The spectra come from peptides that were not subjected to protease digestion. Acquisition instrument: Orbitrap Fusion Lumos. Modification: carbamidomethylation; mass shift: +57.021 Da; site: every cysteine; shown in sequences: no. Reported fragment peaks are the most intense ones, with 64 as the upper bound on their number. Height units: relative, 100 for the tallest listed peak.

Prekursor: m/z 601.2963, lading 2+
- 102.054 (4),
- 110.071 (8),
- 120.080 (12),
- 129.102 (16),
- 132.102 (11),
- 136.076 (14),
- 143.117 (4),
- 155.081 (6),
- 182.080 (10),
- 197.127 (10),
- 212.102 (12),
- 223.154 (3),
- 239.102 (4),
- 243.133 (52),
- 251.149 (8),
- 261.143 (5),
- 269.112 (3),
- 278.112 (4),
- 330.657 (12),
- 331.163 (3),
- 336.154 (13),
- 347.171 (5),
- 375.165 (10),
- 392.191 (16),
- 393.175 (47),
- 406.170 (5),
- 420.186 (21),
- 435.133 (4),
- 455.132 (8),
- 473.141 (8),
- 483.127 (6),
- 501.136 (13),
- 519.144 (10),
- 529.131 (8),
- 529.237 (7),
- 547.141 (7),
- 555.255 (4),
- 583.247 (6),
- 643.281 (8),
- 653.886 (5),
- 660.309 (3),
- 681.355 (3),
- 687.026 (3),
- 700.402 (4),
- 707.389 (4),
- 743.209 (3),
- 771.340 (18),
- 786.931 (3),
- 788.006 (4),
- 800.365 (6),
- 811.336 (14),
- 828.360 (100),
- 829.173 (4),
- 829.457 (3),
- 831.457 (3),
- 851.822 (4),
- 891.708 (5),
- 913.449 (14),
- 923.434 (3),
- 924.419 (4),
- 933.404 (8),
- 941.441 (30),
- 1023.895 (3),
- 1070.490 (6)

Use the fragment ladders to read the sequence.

Neutral precursor mass: 1200.578 Da, from m/z 601.2963 at charge 2+.

b series, reading in from the N-terminus, initial value a proton (1.007):
b2 251.149: +250.142 = a gap, perhaps H + L/I
b4 529.237: +278.088 = a gap, perhaps D + Y, or M + M(+15.99)
b5 643.281: +114.044 = N
b6 771.340: +128.059 = Q
b7 828.360: +57.020 = G
b8 941.441: +113.081 = L/I
b9 1070.490: +129.049 = E
The gap from the last b ion to the whole peptide (MH+, less water) is 113.08, which corresponds to L/I

Partial sequence: [gap 250.142][gap 278.088]NQGLEL. I and L are not distinguished.

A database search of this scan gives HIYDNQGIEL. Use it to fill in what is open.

HI weighs 250.143, for the gap of 250.142.
YD weighs 278.090, for the gap of 278.088.
Peptide mass: 1200.578 Da (calculated).

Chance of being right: 99%
Fragment assignments: 828.360: b7, 243.133: y2-H2O, 941.441: b8, 771.340: b6, 811.336: b7-NH3, 136.076: immonium Y, 913.449: a8, 132.102: y1, 251.149: b2, 643.281: b5, 110.071: immonium H, 529.237: b4, 1070.490: b9, 800.365: a7, 406.170: b7-NH3(2+), 261.143: y2, 102.054: immonium E, 924.419: b8-NH3, 223.154: a2, 923.434: b8-H2O